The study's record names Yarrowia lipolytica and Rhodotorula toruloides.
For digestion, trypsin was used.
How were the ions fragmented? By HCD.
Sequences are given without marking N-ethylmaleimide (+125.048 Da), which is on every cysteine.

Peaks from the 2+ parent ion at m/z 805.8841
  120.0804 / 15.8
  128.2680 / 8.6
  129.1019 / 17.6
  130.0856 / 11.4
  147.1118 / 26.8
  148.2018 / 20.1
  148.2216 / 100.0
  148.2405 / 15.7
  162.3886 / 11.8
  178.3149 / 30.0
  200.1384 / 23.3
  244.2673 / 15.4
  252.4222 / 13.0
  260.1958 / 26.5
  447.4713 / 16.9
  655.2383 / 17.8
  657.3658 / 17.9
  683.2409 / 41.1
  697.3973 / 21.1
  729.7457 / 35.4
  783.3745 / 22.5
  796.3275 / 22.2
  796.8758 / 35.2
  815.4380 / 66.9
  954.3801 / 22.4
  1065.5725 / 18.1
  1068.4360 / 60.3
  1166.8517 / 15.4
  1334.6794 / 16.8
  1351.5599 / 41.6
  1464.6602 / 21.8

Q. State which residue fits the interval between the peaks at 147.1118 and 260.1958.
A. It works out to 113.0840, which fits leucine or isoleucine (L/I) (residue mass 113.0841).

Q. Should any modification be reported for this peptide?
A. The answer is no.

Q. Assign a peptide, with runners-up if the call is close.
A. CTTDHISAGGPWLK
Probability: 0.99
Other candidates: -

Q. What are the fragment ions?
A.
* 129.10 = y1-18
* 130.09 = y1-17
* 147.11 = y1
* 260.20 = y2
* 657.37 = y6
* 683.24 = b5
* 796.33 = b6
* 796.88 = precursor-18^2+
* 815.44 = y8
* 954.38 = b8
* 1065.57 = y10
* 1068.44 = b10
* 1351.56 = b12
* 1464.66 = b13